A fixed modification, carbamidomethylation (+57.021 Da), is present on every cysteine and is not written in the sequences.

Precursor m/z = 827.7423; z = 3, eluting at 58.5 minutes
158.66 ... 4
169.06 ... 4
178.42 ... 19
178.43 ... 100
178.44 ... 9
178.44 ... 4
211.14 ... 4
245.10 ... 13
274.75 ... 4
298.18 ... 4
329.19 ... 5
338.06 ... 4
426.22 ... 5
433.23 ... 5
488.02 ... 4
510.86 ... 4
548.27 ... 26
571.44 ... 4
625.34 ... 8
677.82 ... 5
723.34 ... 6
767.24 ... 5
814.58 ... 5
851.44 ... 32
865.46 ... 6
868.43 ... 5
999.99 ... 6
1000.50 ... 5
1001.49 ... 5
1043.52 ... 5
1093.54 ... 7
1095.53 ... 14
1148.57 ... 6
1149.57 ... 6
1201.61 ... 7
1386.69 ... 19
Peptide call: GQPLSPEKYVTS(fo)APM(ox)PEPQAPGR
Match confidence: speculative, 25%
Other candidates: GQPLSPEKYVT(fo)SAPM(ox)PEPQAPGR, speculative, 15%
Positional isomers that this scan does not fully resolve.
Neutral mass: 2480.205 Da
Fragment matches for the leading candidate: 851.44 = y8 | 548.27 = y10^2 | 1386.69 = b13 | 1095.53 = y10 | 625.34 = y6 | 999.99 = y18^2 | 1148.57 = y21^2 | 1000.50 = b9 | 426.22 = y8^2 | 329.19 = y3 | 298.18 = int(PLS) | 169.06 = b2-17

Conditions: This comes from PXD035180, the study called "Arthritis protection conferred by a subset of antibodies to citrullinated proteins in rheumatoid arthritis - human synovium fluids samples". Derived from Homo sapiens. Recorded for this sample: material: synovial fluid, immunoprecipitated; clinical group: rheumatoid arthritis. The peptides come from proteins digested with trypsin. MS/MS on Orbitrap Fusion Lumos, fragmentation by HCD.